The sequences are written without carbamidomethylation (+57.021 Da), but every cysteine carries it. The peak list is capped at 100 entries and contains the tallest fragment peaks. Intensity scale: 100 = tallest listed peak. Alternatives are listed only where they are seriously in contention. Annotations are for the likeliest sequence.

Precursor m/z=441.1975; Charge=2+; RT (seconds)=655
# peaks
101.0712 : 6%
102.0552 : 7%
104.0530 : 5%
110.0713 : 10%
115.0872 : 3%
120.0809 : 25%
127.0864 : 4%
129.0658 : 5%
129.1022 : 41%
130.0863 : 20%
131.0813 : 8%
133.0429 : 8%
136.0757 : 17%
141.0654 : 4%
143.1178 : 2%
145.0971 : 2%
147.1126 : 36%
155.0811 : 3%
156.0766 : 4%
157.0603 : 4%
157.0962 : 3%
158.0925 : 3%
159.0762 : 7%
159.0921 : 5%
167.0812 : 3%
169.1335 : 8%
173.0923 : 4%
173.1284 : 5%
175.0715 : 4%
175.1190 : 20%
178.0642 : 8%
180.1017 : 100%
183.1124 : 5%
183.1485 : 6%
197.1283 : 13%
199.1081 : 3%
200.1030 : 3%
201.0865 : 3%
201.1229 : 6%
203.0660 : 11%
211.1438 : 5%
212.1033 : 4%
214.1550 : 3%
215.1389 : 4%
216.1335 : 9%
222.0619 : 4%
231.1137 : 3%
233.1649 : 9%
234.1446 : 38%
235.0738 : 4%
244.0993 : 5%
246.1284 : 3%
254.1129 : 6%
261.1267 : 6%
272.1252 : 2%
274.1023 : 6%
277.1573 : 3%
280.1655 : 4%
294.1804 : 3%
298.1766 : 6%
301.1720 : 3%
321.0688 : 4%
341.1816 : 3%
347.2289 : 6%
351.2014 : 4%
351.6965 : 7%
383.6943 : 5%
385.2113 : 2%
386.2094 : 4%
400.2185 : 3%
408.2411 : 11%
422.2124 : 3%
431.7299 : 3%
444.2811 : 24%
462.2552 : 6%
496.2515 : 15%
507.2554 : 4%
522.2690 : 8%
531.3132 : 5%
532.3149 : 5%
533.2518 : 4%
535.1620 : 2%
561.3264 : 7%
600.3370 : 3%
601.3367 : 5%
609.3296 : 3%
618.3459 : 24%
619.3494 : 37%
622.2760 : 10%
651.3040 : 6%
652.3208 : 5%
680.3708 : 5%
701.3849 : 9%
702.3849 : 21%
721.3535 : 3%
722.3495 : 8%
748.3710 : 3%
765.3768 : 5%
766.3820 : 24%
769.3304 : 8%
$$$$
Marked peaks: 129.1022: y1-H2O, 130.0863: y1-NH3, 133.0429: a1, 147.1126: y1, 216.1335: y2-H2O, 234.1446: y2, 321.0688: b2, 347.2289: y3, 462.2552: y4, 535.1620: b4, 561.3264: y5, 721.3535: y6
Best hit: CCVDLSK (confidence 99%)
Modifications: only the fixed ones; Monoisotopic mass: 880.3783 Da; Explained intensity: 21%; Backbone bonds with an ion: 6 of 6; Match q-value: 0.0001; Organism: Homo sapiens; Precursor neutral mass: 880.380 Da; Order not fixed by the main ion series: none

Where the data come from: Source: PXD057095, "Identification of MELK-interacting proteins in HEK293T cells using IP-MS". This one is from Homo sapiens. Sample details: strain: HEK293T; material: cell lysate; extract: anti-FLAG immunoprecipitate, 3×FLAG peptide eluate; time: 48 h after transfection. Enzyme used for proteolysis: trypsin. Acquisition details: instrument Q Exactive HF, fragmentation HCD.